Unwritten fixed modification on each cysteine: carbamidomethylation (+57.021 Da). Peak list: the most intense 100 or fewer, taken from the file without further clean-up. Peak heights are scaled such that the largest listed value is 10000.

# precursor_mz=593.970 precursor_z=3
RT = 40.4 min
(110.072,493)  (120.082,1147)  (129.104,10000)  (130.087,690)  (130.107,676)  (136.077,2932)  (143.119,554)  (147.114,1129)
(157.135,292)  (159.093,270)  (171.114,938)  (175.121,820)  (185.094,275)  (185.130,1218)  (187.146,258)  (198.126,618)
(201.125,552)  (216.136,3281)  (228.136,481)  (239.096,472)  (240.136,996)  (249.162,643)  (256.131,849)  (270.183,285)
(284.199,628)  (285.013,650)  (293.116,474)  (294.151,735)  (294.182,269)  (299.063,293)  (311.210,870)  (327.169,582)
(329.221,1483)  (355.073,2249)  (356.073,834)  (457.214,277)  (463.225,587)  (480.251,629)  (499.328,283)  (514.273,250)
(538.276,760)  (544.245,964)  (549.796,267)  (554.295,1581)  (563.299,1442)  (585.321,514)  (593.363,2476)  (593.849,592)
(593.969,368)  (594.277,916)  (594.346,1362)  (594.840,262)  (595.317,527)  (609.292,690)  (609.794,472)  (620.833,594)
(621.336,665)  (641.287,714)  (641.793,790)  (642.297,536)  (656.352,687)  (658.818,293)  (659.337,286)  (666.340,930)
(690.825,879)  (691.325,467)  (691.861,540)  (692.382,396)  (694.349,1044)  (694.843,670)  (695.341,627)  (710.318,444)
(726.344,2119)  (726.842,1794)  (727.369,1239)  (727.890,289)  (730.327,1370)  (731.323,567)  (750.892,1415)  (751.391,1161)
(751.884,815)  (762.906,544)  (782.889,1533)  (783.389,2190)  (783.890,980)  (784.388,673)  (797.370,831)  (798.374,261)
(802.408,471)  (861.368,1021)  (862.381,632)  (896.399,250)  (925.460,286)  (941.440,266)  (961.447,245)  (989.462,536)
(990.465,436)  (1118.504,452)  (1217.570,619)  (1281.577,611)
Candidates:
1. SKIAVYEKMWSYM[Oxidation]K (prob. 99%)
Modifications: oxidation on M13 | Elemental formula: C82H126N18O22S2 | Calculated mass: 1778.8736 Da | Intensity explained: 57% | Bond coverage: 12 of 13 | Protein's organism: Homo sapiens | Order not fixed by the main ion series: S1-K2
Ion assignments: 129.104 [y1-H2O], 130.087 [y1-NH3], 130.107 [y1-H2O 13C], 136.077 [Imm-Y], 147.114 [y1], 159.093 [Imm-W], 198.126 [b2-H2O], 216.136 [b2], 284.199 [IAV internal], 294.151 [y2], 311.210 [b3-H2O], 329.221 [b3], 457.214 [y3], 463.225 [AVYE internal], 480.251 [y4-CH4SO], 499.328 [b5], 544.245 [y4], 593.969 [precursor 3+], 609.292 [y9-CH4SO 2+], 609.794 [y9-CH4SO 2+ 13C], 641.287 [y9 2+], 641.793 [y9 2+ 13C], 642.297 [y9 2+ 13C2], 690.825 [y10 2+], 691.325 [y10 2+ 13C], 694.349 [y11-CH4SO 2+], 726.344 [y11 2+], 726.842 [y11 2+ 13C], 730.327 [y5], 750.892 [y12-CH4SO 2+], 751.391 [y12-CH4SO 2+ 13C], 782.889 [y12 2+], 783.389 [y12 2+ 13C], 783.890 [y12 2+ 13C2], 784.388 [y12 2+ 13C3], 797.370 [y6-CH4SO], 798.374 [y6-CH4SO 13C], 861.368 [y6], 925.460 [y7-CH4SO], 989.462 [y7], 990.465 [y7 13C], 1118.504 [y8], 1217.570 [y9-CH4SO], 1281.577 [y9]

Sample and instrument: The specimen is from Homo sapiens. Protein cleavage by trypsin. The fragmentation method was HCD.